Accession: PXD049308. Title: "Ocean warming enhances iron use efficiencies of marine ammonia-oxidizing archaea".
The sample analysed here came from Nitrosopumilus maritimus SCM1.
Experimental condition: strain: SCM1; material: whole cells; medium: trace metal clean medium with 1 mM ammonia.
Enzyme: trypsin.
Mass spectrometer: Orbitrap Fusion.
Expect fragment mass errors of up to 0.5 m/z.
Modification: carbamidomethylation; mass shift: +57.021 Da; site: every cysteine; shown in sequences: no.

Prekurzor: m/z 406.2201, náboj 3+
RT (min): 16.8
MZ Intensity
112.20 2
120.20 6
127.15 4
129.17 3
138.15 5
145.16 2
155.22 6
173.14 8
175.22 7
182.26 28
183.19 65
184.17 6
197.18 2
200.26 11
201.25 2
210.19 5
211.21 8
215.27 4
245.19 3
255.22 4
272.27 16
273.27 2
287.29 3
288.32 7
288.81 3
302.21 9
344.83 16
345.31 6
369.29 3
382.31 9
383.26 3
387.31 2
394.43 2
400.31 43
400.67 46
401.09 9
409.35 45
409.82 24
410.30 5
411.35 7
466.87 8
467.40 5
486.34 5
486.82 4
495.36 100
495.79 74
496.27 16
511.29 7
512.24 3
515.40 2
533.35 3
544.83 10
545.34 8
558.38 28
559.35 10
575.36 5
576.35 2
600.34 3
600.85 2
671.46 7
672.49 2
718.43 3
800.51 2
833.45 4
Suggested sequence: QVGDEIFRPR, 99%
Mods: none | Molecular formula: C53H85N17O16 | Backbone bonds with an ion: 8 of 9 | Source protein: Transcription termination factor FttA (fttA, A9A2U6) | Order taken from the database: F7-R8
Marked peaks:
175.22: y1
272.27: y2
575.36: y4
344.83: y5^2+
409.35: y6^2+
466.87: y7^2+
495.36: y8^2+
544.83: y9^2+
558.38: y4-NH3
210.19: b2-H2O
211.21: b2-NH3
382.31: b4-H2O
200.26: a2
400.67: p-H2O^3+
120.20: immonium F
559.35: y4-NH3 iso1
576.35: y4 iso1